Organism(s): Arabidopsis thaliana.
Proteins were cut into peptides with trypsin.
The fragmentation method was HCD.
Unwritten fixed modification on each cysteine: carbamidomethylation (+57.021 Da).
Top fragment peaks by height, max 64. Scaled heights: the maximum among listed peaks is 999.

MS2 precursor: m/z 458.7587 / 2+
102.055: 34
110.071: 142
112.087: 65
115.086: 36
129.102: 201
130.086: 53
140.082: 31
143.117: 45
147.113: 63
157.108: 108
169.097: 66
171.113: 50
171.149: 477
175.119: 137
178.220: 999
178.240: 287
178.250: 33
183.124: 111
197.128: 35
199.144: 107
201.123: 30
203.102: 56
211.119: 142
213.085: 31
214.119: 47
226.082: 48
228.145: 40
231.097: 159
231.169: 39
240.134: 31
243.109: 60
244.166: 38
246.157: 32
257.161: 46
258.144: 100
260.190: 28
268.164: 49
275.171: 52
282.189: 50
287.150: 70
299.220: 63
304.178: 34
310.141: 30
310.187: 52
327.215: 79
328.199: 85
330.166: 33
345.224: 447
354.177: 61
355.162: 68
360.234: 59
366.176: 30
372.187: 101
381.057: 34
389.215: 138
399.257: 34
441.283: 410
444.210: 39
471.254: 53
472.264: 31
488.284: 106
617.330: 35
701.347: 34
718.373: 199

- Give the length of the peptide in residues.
  Residues: 8.

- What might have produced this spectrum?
  VVTEVNQK [0.99]

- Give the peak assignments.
  171.15 = a2; 129.10 = y1-18; 718.37 = y6; 389.22 = y3; 199.14 = b2; 488.28 = y4; 372.19 = y3-17; 258.14 = y2-17; 147.11 = y1; 130.09 = y1-17; 471.25 = y4-17; 275.17 = y2; 257.16 = y2-18; 444.21 = TEVN internal; 617.33 = y5; 701.35 = y6-17; 102.06 = imm. E; 330.17 = VTE internal

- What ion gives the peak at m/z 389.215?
  The ion y3 gives the peak at m/z 389.215; it corresponds to the last 3 residues (NQK), charge 1+.

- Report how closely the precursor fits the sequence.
  From the calculated m/z, 458.7585, an error of +0.3 ppm follows.

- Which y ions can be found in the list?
  y1, y2, y3, y4, y5 and y6.

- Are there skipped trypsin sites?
  Zero missed sites.